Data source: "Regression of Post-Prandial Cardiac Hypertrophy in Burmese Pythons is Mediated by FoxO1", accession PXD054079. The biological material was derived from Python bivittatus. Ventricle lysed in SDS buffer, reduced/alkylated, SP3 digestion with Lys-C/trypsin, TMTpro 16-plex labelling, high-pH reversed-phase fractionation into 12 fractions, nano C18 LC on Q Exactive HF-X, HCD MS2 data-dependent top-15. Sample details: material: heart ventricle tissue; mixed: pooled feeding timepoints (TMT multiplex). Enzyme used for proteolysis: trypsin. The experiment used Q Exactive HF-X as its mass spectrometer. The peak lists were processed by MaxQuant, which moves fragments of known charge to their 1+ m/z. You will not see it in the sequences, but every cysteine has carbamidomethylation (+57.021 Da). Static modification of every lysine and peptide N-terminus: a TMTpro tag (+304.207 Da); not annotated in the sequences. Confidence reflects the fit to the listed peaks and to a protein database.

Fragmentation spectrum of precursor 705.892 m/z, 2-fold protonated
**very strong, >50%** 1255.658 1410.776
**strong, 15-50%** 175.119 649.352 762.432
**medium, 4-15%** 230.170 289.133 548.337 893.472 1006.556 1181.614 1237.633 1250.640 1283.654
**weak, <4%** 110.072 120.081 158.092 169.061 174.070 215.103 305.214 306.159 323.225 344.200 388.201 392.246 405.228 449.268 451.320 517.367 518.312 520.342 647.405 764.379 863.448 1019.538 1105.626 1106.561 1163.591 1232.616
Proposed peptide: SGVVDMLVMR (very strong, 99%)
PTMs: only the fixed ones; Molecular formula: C54[13C]7H108N14[15N]2O17S2; Calculated mass: 1409.7695 Da; Share of listed intensity explained: 54%; Bond coverage: 9 of 9; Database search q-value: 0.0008; From protein: Scaffold protein ILK (ILK, A0A9F2R9U8); Observed mass: 1409.769 Da; Order taken from the database: none
Labelled peaks: 1410.776 is prec, 649.352 is y(5), 762.432 is b(5), 175.119 is y(1), 893.472 is b(6), 1006.556 is b(7), 548.337 is b(3), 289.133 is y(2)-NH3, 1019.538 is y(9), 647.405 is b(4), 392.246 is b(1), 306.159 is y(2), 305.214 is whole tag, 764.379 is y(6), 158.092 is y(1)-NH3, 449.268 is b(2), 388.201 is y(3)-NH3, 863.448 is y(7), 405.228 is y(3), 344.200 is internal MLV, 520.342 is a(3), 1105.626 is b(8), 518.312 is y(4)